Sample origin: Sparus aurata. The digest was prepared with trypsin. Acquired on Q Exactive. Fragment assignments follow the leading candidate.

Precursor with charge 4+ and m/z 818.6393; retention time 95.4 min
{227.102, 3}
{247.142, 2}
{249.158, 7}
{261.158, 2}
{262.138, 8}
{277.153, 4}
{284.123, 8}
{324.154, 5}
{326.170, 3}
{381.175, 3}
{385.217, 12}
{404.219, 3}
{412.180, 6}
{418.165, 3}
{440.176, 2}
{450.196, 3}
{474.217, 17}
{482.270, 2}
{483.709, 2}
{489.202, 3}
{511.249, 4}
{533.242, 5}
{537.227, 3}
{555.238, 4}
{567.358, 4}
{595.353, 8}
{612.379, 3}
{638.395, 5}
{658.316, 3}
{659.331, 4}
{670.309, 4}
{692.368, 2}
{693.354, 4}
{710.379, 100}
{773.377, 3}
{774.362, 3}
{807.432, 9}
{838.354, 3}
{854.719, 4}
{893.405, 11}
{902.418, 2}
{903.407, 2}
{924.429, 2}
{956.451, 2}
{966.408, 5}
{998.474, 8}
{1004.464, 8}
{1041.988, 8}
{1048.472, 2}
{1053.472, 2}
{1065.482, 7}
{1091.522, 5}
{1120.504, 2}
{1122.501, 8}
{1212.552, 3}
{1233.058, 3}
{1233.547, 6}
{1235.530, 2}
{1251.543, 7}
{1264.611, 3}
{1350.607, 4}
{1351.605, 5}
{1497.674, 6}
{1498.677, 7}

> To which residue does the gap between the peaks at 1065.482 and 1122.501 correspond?
Spacing 57.019 -> glycine (G), residue mass 57.021.

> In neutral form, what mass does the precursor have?
(m/z − 1.00728) × 4 = 3270.528 Da.

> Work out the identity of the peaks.
| m/z | ion |
|---|---|
| 710.379 | b6 |
| 474.217 | y4 |
| 385.217 | b3 |
| 807.432 | b7 |
| 284.123 | int PEG |
| 1122.501 | y10 |
| 262.138 | y2 |
| 1004.464 | y18^2 |
| 595.353 | b5 |
| 1251.543 | y11 |
| 1498.677 | y13 iso1 |
| 1065.482 | y9 |
| 412.180 | int PGEQ |
| 1497.674 | y13 |
| 324.154 | int PPE |
| 533.242 | y9^2 |
| 1351.605 | y12 iso1 |
| 659.331 | y6 |
| 567.358 | a5 |
| 1350.607 | y12 |
| 693.354 | b6-NH3 |
| 511.249 | int PGEQV |
| 854.719 | y24^3 |
| 555.238 | int PPEGSS |
| 326.170 | int VEP |
| 404.219 | b7^2 |
| 773.377 | y7 |
| 774.362 | b15^2 |
| 658.316 | int PGEQVF |
| 227.102 | int EP |
| 381.175 | int PPEG |
| 1264.611 | b12 |
| 1233.058 | y23^2 |
| 692.368 | b6-H2O |
| 482.270 | b4 |
| 902.418 | y8 |
| 247.142 | int VF |

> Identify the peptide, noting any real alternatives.
RVEPLDPPEGSSPGEQVFVEGYENGKPDDK
Estimated confidence: almost certain
Not ruled out: n/a

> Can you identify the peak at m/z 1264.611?
m/z 1264.611: b12, the first 12 residues (RVEPLDPPEGSS), charge 1+.

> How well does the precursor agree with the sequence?
The mass error is -1.1 ppm, as the calculated m/z is 818.6402.